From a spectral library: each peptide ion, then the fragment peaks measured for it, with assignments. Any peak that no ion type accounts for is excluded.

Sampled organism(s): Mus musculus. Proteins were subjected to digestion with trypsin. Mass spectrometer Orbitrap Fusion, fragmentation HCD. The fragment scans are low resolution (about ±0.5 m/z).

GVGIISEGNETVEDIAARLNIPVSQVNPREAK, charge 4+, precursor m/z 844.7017
129.10	187	a2 or y1-18
157.05	110	b2
214.12	304	b3
299.17	511	a4
327.17	357	b4
440.25	111	b5
514.86	94	y9^2+
600.28	115	y5
612.90	290	y11^2+
714.24	150	y6
809.33	118	b9-18
813.55	146	y7
896.44	178	y16^2+
907.58	394	y25^3+
932.09	293	y17^2+
979.66	999	y27^3+ or y18-18^2+
988.52	239	y18^2+
1017.21	431	y28^3+
1028.44	163	y9
1046.38	240	y19^2+
1110.72	437	y20^2+
1160.23	333	y21^2+
1210.84	350	y22^2+
1224.61	310	y11
1225.61	211	y11 iso1
1275.62	101	y23^2+
1360.85	194	y25^2+
Certainty: 99%

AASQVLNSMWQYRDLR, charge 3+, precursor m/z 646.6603
136.02	120	imm(Y)
143.06	164	b2
175.10	85	y1
288.21	680	y2
340.22	93	b4-18
358.17	74	b4
440.22	48	b5-17
457.13	50	b5
518.86	42	y7^2+
584.43	47	y8^2+
627.72	96	y9^2+
684.91	390	y10^2+
741.55	999	y11^2+
791.09	827	y12^2+
850.62	62	y6
898.58	370	y14^2+
1019.42	26	y7-17
Certainty: 99%

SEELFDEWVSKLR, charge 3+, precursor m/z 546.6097
159.02	144	imm(W)
175.12	212	y1
189.07	999	a2
217.07	828	b2
288.12	179	y2
394.91	187	y6^2+
398.18	103	y3-18
450.27	96	y7-18^2+
459.28	297	y7^2+ or b4
503.29	539	y4
516.84	329	y8^2+
590.30	764	y9^2+
602.32	481	y5
646.96	459	y10^2+
711.47	629	y11^2+
788.40	322	y6
789.37	118	y6 iso1
917.43	201	y7
918.45	85	y7 iso1
1014.42	23	y8-18
1032.45	359	y8
1033.47	133	y8 iso1
1179.62	202	y9
1180.61	140	y9 iso1
Certainty: 99%

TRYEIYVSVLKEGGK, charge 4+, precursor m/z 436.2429
129.14	177	y1-18
136.10	999	imm(Y)
147.11	62	y1
241.11	145	b2-17
258.14	140	b2
261.26	131	y3
316.24	63	y6^2+
365.72	80	y7^2+
372.10	62	y4-18
390.23	145	y4
400.24	56	y8-18^2+
409.32	395	y8^2+
421.18	111	b3
458.66	146	y9^2+
518.26	198	y5
522.19	226	a4
540.20	63	y10^2+
550.20	893	b4
551.23	199	b4 iso1
631.33	369	y6
632.41	94	y6 iso1
635.27	68	a5
645.21	49	b5-18
663.30	337	b5
664.26	97	b5 iso1
730.36	113	y7
731.44	42	y7 iso1
799.48	41	y8-18
817.42	470	y8
818.40	144	y8 iso1
826.35	120	b6
827.42	50	b6 iso1
916.54	46	y9
917.50	19	y9 iso1
Certainty: 99%